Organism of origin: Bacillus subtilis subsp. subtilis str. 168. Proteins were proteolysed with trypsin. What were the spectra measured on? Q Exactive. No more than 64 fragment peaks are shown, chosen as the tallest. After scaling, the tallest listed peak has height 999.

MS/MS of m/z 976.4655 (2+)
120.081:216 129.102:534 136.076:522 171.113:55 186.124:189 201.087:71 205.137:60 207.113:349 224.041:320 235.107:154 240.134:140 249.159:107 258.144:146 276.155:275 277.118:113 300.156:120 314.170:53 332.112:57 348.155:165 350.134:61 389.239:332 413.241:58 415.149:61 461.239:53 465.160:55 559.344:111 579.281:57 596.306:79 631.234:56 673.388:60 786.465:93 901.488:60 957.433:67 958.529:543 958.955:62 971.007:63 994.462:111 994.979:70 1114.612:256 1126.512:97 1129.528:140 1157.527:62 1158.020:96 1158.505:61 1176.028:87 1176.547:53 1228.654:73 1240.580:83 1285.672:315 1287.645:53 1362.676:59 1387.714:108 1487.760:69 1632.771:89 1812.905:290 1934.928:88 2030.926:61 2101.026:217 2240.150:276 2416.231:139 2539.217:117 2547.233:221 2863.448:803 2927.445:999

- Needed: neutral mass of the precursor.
  M = (m/z − 1.00728) × 2 = 1950.916 Da.

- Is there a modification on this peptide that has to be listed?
  Yes, modified as follows: deamidation on N3.

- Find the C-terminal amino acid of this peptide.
  Lysine (K).

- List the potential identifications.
  1. SFN(deam)DTTGNGVGDLNGIIEK: 0.99

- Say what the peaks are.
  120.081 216 immonium F
129.102 534 y1-H2O
136.076 522 ?
171.113 55 ?
186.124 189 ?
201.087 71 ?
205.137 60 ?
207.113 349 a2
224.041 320 ?
235.107 154 b2
240.134 140 ?
249.159 107 ?
258.144 146 y2-H2O
276.155 275 y2
277.118 113 ?
300.156 120 ?
314.170 53 ?
332.112 57 ?
348.155 165 ?
350.134 61 b3
389.239 332 y3
413.241 58 GIIE internal
415.149 61 ?
461.239 53 ?
465.160 55 b4
559.344 111 y5
579.281 57 ?
596.306 79 ?
631.234 56 ?
673.388 60 y6
786.465 93 y7
901.488 60 y8
957.433 67 ?
958.529 543 y9
958.955 62 ?
971.007 63 ?
994.462 111 ?
994.979 70 ?
1114.612 256 y11
1126.512 97 ?
1129.528 140 ?
1157.527 62 ?
1158.020 96 ?
1158.505 61 ?
1176.028 87 ?
1176.547 53 ?
1228.654 73 y12
1240.580 83 ?
1285.672 315 y13
1287.645 53 ?
1362.676 59 ?
1387.714 108 ?
1487.760 69 y15
1632.771 89 ?
1812.905 290 ?
1934.928 88 ?
2030.926 61 ?
2101.026 217 ?
2240.150 276 ?
2416.231 139 ?
2539.217 117 ?
2547.233 221 ?
2863.448 803 ?
2927.445 999 ?

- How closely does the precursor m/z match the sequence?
  Calculation gives m/z 976.4658, hence an error of -0.3 ppm.

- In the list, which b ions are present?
  b2, b3 and b4.

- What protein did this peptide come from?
  Trehalose-6-phosphate hydrolase (treA, P39795), residues 21 to 39.